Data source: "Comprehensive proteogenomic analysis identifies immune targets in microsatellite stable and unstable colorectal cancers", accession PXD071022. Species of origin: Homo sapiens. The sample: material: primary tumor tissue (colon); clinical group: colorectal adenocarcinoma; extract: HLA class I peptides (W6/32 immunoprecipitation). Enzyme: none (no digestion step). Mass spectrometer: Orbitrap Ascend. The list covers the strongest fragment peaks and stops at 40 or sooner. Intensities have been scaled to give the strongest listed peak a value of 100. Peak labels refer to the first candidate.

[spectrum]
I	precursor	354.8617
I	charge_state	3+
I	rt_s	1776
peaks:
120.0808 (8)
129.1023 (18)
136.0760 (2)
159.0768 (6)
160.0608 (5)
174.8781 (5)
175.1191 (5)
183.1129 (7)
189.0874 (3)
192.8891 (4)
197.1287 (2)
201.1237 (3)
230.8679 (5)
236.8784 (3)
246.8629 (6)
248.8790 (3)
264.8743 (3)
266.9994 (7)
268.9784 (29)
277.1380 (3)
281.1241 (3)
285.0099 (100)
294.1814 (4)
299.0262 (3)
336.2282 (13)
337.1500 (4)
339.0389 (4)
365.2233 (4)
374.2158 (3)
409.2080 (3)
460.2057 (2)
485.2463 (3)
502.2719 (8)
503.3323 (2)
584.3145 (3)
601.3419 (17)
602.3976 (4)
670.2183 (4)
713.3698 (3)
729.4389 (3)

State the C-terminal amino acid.
R, arginine.

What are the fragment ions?
175.1191 y1 +R, 374.2158 y3 +QA, 502.2719 y4 +Q, 601.3419 y5 +V, 729.4389 y6 +K, 365.2233 y6^2, 409.2080 b7^2, 485.2463 y4-NH3, 584.3145 y5-NH3, 159.0768 a2, 120.0808 immonium F

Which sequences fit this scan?
DAFKVQQAR
Estimated probability: 0.99

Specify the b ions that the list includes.
b7.

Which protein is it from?
Far upstream element-binding protein 3 (FUBP3, Q96I24), residues 217 to 225.

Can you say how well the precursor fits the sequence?
theoretical_mz=354.8612; error=+1.4 ppm.

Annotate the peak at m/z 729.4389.
The ion observed at m/z 729.4389 is y6. It represents the last 6 residues (KVQQAR), charge 1+.